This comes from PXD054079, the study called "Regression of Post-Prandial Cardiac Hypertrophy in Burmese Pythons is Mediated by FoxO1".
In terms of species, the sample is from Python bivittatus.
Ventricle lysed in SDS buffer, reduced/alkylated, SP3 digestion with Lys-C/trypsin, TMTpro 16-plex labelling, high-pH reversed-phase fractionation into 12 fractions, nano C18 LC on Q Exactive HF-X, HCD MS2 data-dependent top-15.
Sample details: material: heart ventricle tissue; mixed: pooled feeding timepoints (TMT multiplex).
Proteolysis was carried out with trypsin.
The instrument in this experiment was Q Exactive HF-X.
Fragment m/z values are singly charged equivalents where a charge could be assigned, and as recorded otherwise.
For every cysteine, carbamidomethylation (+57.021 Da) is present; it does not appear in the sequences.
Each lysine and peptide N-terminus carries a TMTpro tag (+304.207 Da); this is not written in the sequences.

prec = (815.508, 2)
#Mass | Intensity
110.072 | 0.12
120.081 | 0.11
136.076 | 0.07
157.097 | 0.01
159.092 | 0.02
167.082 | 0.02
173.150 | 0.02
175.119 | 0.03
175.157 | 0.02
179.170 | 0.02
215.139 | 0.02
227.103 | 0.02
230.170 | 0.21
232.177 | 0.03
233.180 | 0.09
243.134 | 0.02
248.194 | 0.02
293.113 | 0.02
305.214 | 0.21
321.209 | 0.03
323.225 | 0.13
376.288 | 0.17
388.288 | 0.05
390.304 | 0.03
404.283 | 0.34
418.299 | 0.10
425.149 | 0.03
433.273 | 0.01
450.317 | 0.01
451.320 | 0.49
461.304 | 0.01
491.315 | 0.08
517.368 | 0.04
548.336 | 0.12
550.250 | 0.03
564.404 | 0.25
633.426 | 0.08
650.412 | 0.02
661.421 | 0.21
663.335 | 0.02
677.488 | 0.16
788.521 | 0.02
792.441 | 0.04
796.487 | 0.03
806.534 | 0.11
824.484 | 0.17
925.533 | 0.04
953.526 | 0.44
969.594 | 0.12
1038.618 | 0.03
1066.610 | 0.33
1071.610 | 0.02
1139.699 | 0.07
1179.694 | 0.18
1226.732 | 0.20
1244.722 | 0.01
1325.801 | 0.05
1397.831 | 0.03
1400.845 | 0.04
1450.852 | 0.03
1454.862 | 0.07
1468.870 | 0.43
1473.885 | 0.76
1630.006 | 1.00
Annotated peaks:
136.076  immonium Y
215.139  int EI-CO
243.134  int EI
293.113  int YE
305.214  intact tag
376.288  a1
404.283  b1
451.320  y1
491.315  b2
548.336  b3
564.404  y2
633.426  a4
661.421  b4
677.488  y3
788.521  y4-H2O
796.487  a5
806.534  y4
824.484  b5
925.533  a6
953.526  b6
969.594  y5
1038.618  a7
1066.610  b7
1139.699  y7
1179.694  b8
1226.732  y8
1630.006  parent
Peptide call: VSGLYEILK (confident)
Mods: only the fixed ones
Chemical formula: C64[13C]14H130N12[15N]4O20
Theoretical neutral mass: 1628.9998 Da
Matched intensity: 65%
Bonds covered: 8 of 8
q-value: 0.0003
Protein match: L-amino-acid oxidase (DMGDH, A0A9F5N428)
Residues the ladder does not order: none